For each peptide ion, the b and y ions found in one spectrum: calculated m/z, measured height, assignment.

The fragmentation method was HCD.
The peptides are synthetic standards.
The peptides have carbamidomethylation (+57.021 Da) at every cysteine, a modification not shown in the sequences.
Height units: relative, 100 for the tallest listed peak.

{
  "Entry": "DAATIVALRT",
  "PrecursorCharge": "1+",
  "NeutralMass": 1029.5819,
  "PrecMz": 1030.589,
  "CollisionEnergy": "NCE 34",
  "data": [[120.066, 2, "y(1)"], [187.071, 7, "b(2)"], [258.108, 15, "b(3)"], [276.167, 10, "y(2)"], [359.156, 50, "b(4)"], [389.251, 7, "y(3)"], [460.288, 9, "y(4)"], [472.240, 28, "b(5)"], [559.356, 7, "y(5)"], [571.309, 23, "b(6)"], [642.346, 15, "b(7)"], [672.440, 5, "y(6)"], [844.525, 4, "y(8)"], [911.531, 24, "b(9)"], [915.562, 100, "y(9)"]]
}

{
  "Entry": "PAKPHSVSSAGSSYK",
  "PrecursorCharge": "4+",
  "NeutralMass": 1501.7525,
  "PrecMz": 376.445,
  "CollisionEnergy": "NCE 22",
  "data": [[147.113, 6, "y(1)"], [169.097, 6, "b(2)"], [242.624, 10, "y(4)^2"], [271.134, 7, "y(5)^2"], [306.653, 3, "y(6)^2"], [310.176, 14, "y(2)"], [359.206, 11, "b(7)^2"], [397.208, 28, "y(3)"], [402.722, 21, "b(8)^2"], [446.238, 100, "b(9)^2"], [481.756, 26, "b(10)^2"], [484.240, 23, "y(4)"], [510.267, 17, "b(11)^2"], [541.262, 74, "y(5)"], [612.299, 6, "y(6)"], [699.331, 2, "y(7)"]]
}

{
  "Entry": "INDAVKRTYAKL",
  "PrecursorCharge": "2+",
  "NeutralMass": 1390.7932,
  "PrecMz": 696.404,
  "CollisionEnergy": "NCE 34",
  "data": [[132.102, 2, "y(1)"], [228.134, 25, "b(2)"], [260.197, 45, "y(2)"], [331.234, 10, "y(3)"], [343.161, 47, "b(3)"], [414.198, 23, "b(4)"], [489.808, 3, "y(8)^2"], [494.297, 5, "y(4)"], [525.327, 23, "y(9)^2"], [531.291, 5, "b(9)^2"], [566.809, 7, "b(10)^2"], [582.840, 17, "y(10)^2"], [595.345, 2, "y(5)"], [630.857, 92, "b(11)^2"], [639.862, 100, "y(11)^2"], [751.446, 22, "y(6)"], [797.463, 5, "b(7)"], [879.541, 46, "y(7)"], [898.510, 4, "b(8)"], [978.609, 35, "y(8)"], [1049.647, 25, "y(9)"], [1061.574, 16, "b(9)"], [1132.611, 32, "b(10)"], [1164.674, 44, "y(10)"], [1260.706, 4, "b(11)"], [1278.716, 18, "y(11)"]]
}